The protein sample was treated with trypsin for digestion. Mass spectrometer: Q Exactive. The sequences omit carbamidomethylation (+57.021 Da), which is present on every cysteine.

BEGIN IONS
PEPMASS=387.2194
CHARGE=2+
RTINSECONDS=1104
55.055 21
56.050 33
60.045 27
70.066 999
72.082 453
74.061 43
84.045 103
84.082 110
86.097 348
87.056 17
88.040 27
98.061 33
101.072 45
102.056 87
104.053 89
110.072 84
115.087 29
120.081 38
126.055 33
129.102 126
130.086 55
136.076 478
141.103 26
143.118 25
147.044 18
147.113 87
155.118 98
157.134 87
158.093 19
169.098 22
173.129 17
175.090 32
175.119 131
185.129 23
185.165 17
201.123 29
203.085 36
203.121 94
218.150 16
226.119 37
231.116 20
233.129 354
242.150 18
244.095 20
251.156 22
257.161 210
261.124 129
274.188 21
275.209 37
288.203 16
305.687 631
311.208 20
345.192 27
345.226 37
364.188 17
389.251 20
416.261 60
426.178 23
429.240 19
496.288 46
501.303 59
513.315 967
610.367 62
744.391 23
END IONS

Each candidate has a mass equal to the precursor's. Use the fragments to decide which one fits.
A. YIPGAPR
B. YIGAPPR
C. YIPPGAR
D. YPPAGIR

D, YPPAGIR.

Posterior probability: 99%
What each peak is:
70.066: imm. P
86.097: imm. L/I
136.076: imm. Y
141.103: int(PA-CO)
158.093: y1-NH3
169.098: int(PA)
175.119: y1
226.119: int(PAG)
233.129: a2
242.150: int(AGI)
257.161: y5++
261.124: b2
288.203: y2
305.687: y6++
345.226: y3
416.261: y4
496.288: y5-NH3
513.315: y5
610.367: y6